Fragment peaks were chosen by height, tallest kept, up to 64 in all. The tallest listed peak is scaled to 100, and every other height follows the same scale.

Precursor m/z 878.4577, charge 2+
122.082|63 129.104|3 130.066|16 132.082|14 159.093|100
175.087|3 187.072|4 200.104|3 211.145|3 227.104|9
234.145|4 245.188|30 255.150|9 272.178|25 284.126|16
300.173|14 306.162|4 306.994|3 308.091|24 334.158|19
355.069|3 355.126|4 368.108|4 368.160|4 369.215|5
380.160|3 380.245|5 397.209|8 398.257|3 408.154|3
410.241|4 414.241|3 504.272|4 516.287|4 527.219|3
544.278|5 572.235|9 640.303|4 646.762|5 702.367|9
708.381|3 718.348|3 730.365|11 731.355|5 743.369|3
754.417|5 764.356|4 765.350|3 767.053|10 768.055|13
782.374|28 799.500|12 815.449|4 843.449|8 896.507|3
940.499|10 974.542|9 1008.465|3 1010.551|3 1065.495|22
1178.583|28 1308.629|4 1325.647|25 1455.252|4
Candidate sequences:
- AQGGEEPLPEGLFWLL (confidence 99%)
Mods: none
Calculated mass: 1754.8879 Da
Mass error: +7.3 ppm
Share of listed intensity explained: 45%
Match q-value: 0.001
Measured neutral mass: 1754.901 Da
Peaks accounted for: 159.093 = W immonium | 200.104 = b2 | 245.188 = y2 | 284.126 = internal PEG | 397.209 = internal LPEG | 544.278 = internal PEGLF | 572.235 = b6 | 730.365 = internal PEGLFW | 764.356 = b8-H2O | 765.350 = b8-NH3 | 782.374 = b8 | 974.542 = y8 | 1008.465 = b10 | 1065.495 = b11 | 1178.583 = b12 | 1308.629 = b13-NH3 | 1325.647 = b13

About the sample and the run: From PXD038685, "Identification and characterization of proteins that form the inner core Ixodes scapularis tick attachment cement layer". Species in the dataset: Ixodes scapularis and Oryctolagus cuniculus. Experimental condition: extract: urea protein extract, trypsin digest. The digest was prepared with trypsin. The experiment used Q Exactive HF as its mass spectrometer.